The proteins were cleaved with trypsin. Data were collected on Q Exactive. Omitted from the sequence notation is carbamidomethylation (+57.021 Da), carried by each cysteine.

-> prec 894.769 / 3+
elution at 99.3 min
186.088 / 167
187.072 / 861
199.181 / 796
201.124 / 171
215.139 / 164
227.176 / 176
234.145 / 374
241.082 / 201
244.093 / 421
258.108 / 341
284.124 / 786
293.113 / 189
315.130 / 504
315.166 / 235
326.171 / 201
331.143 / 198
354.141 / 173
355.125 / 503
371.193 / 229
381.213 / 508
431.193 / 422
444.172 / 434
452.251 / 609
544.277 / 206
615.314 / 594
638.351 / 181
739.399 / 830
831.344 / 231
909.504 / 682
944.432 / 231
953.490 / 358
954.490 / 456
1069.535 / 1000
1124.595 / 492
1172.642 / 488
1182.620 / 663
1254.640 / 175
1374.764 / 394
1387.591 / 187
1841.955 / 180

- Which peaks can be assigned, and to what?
  234.145: y2, 381.213: y3, 452.251: y4, 638.351: y6, 739.399: y7, 909.504: y9, 1069.535: y10, 1182.620: y11, 187.072: b2, 315.130: b3, 444.172: b4, 1387.591: b12, 199.181: int. II-CO, 215.139: int. IT, 227.176: int. II, 244.093: int. DQ, 258.108: int. QE, 331.143: int. ICG, 371.193: int. QEL

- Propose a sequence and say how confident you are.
  ADQELMVYAHDNIICGITSVAFSK - 99%

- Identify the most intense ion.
  The signal at m/z 1069.535 is annotated y10: the last 10 residues (CGITSVAFSK), charge 1+.